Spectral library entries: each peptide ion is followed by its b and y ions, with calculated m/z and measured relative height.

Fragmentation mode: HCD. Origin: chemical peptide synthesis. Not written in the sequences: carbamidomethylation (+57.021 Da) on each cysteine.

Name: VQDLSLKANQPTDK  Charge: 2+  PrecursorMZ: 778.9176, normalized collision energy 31
147.113,20 [y1]
228.134,50 [b2]
262.140,24 [y2]
343.161,100 [b3]
363.187,4 [y3]
428.250,12 [b8^2]
456.245,13 [b4]
460.240,92 [y4]
507.783,3 [y9^2]
543.277,11 [b5]
551.299,11 [y10^2]
588.299,3 [y5]
607.841,31 [y11^2]
656.361,12 [b6]
665.354,34 [y12^2]
702.342,21 [y6]
729.383,37 [y13^2]
773.379,74 [y7]
784.456,8 [b7]
855.493,12 [b8]
901.474,63 [y8]
969.536,8 [b9]
1014.558,37 [y9]
1097.595,30 [b10]
1101.590,82 [y10]
1214.674,21 [y11]
1295.695,3 [b12]
1329.701,54 [y12]
1410.722,4 [b13]

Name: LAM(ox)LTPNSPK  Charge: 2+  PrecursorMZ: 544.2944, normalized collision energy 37
147.113,49 [y1]
185.128,35 [b2]
244.166,48 [y2]
331.198,28 [y3]
332.164,26 [b3]
542.293,100 [y5]
643.341,56 [y6]
643.348,56 [b6]
756.425,53 [y7]
974.498,10 [y9]

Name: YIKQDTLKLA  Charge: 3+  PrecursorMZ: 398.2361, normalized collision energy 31
203.139,88 [y2]
222.663,3 [y4^2]
273.186,3 [y5^2]
277.155,20 [b2]
324.671,7 [b5^2]
331.234,100 [y3]
405.250,42 [b3]
444.318,47 [y4]
458.777,71 [y8^2]
515.319,26 [y9^2]
533.308,16 [b4]
545.366,15 [y5]
648.335,10 [b5]
660.393,17 [y6]
749.383,6 [b6]
788.451,32 [y7]
862.467,5 [b7]
916.546,7 [y8]

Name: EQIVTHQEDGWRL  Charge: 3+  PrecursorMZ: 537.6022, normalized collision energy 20
132.102,1 [y1]
258.108,9 [b2]
266.156,1 [y4^2]
288.203,1 [y2]
323.669,1 [y5^2]
354.687,1 [b6^2]
371.193,2 [b3]
388.190,1 [y6^2]
418.717,1 [b7^2]
470.261,1 [b4]
483.238,1 [b8^2]
520.749,13 [y8^2]
531.304,6 [y4]
540.751,1 [b9^2]
571.273,100 [y9^2]
620.807,98 [y10^2]
646.331,7 [y5]
677.349,59 [y11^2]
708.367,1 [b6]
741.378,1 [y12^2]
775.373,2 [y6]
903.432,3 [y7]
1040.491,1 [y8]
1141.538,1 [y9]

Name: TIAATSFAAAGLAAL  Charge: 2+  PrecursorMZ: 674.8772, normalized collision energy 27
132.102,66 [y1]
203.139,96 [y2]
215.139,100 [b2]
274.176,20 [y3]
286.176,40 [b3]
357.213,21 [b4]
444.282,8 [y5]
458.261,13 [b5]
515.319,8 [y6]
545.293,8 [b6]
586.356,14 [y7]
763.398,11 [b8]
834.436,14 [b9]
905.473,13 [b10]
962.494,95 [b11]
1075.578,20 [b12]
1146.615,8 [b13]

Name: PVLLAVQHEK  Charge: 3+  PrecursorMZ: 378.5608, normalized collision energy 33
147.113,12 [y1]
197.128,91 [b2]
207.111,6 [y3^2]
271.140,2 [y4^2]
276.155,24 [y2]
310.213,100 [b3]
320.674,9 [y5^2]
356.193,12 [y6^2]
412.735,15 [y7^2]
413.214,81 [y3]
423.297,46 [b4]
429.763,1 [b8^2]
469.277,5 [y8^2]
494.334,33 [b5]
518.811,1 [y9^2]
541.273,35 [y4]
593.402,3 [b6]
640.341,44 [y5]
711.378,87 [y6]
824.462,45 [y7]
937.547,6 [y8]

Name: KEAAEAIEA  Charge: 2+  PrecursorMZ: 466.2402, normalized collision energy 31
219.098,11 [y2]
258.145,5 [b2]
300.653,1 [b6^2]
329.182,11 [b3]
400.219,5 [b4]
529.262,20 [b5]
600.299,100 [b6]
713.383,51 [b7]
842.425,8 [b8]

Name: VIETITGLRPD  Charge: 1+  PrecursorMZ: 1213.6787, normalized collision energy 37
213.160,100 [b2]
231.098,75 [y2]
342.202,46 [b3]
387.199,10 [y3]
443.250,60 [b4]
500.283,10 [y4]
556.334,7 [b5]
557.304,21 [y5]
657.382,12 [b6]
658.352,13 [y6]
714.403,8 [b7]
771.436,9 [y7]
872.484,44 [y8]
983.588,29 [b9]
1080.641,13 [b10]

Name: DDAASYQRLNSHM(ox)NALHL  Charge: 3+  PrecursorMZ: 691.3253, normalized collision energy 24
132.102,12 [y1]
231.061,56 [b2]
269.161,40 [y2]
302.098,75 [b3]
373.135,28 [b4]
426.213,9 [y7^2]
460.167,7 [b5]
469.729,8 [y8^2]
661.343,16 [y11^2]
679.808,7 [b12^2]
714.360,9 [y6]
725.373,22 [y12^2]
806.904,36 [y13^2]
810.347,6 [b14^2]
845.866,32 [b15^2]
850.420,100 [y14^2]
851.419,27 [y7]
885.939,56 [y15^2]
902.408,65 [b16^2]
921.457,27 [y16^2]
1221.549,6 [b11]

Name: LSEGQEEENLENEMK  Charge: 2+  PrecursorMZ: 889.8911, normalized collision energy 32
147.113,40 [y1]
201.123,39 [b2]
278.153,64 [y2]
330.166,11 [b3]
387.187,7 [b4]
407.196,25 [y3]
515.246,12 [b5]
521.239,100 [y4]
644.289,8 [b6]
650.281,89 [y5]
725.312,2 [y12^2]
763.365,52 [y6]
773.331,8 [b7]
877.408,77 [y7]
902.374,2 [b8]
1006.451,80 [y8]
1016.417,8 [b9]
1129.501,6 [b10]
1135.494,99 [y9]
1264.536,89 [y10]
1392.595,10 [y11]
1449.616,47 [y12]
1578.659,8 [y13]

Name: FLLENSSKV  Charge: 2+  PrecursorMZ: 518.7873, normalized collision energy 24
118.086,3 [y1]
246.181,3 [y2]
261.160,70 [b2]
333.213,3 [y3]
374.244,9 [b3]
388.711,10 [y7^2]
420.245,4 [y4]
445.253,4 [y8^2]
460.248,6 [b8^2]
503.286,4 [b4]
534.288,13 [y5]
617.329,1 [b5]
663.331,27 [y6]
704.361,1 [b6]
776.415,100 [y7]
791.393,2 [b7]
889.499,9 [y8]
919.488,2 [b8]